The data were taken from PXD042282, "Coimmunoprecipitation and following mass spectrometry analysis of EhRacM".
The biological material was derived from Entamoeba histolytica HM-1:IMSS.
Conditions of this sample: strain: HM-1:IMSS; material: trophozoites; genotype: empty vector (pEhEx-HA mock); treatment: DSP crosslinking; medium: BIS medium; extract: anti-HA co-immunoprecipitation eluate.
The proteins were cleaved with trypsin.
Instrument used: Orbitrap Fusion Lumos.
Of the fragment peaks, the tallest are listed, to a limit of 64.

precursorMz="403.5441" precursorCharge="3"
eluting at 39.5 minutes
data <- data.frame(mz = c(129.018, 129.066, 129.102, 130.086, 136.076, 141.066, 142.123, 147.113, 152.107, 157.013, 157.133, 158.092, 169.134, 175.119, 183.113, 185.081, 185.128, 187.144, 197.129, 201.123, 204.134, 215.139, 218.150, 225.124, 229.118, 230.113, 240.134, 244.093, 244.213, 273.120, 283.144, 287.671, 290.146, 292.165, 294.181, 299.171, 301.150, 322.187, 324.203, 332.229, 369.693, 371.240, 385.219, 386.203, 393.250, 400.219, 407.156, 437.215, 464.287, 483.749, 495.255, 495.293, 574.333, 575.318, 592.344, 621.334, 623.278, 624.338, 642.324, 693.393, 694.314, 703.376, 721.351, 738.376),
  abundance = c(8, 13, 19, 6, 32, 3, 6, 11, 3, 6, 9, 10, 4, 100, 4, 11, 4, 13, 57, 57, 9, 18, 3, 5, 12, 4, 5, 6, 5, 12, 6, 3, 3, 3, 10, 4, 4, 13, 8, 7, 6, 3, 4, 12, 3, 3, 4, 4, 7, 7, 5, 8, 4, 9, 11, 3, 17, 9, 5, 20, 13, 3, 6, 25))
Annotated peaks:
m/z 147.11: y1
m/z 204.13: y2
m/z 332.23: y3
m/z 495.29: y4
m/z 624.34: y5
m/z 738.38: y6
m/z 369.69: y6^2
m/z 483.75: y8^2
m/z 129.10: y1-H2O
m/z 130.09: y1-NH3
m/z 721.35: y6-NH3
m/z 225.12: b2-H2O
m/z 215.14: a2
m/z 407.16: internal NEY
m/z 136.08: imm Y
Candidate sequences:
1) EIDINEYKGK [almost certain, 99%]
Mods: none
Theoretical neutral mass: 1207.6085 Da
Bonds covered: 7 of 9
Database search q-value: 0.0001
Neutral mass: 1207.610 Da
Order taken from the database: E1-I2, D3-I4
Probably co-isolated: LTQAVFK (2+), giving y2 294.18, y3 393.25, y4 464.29, y5 592.34, y6 693.39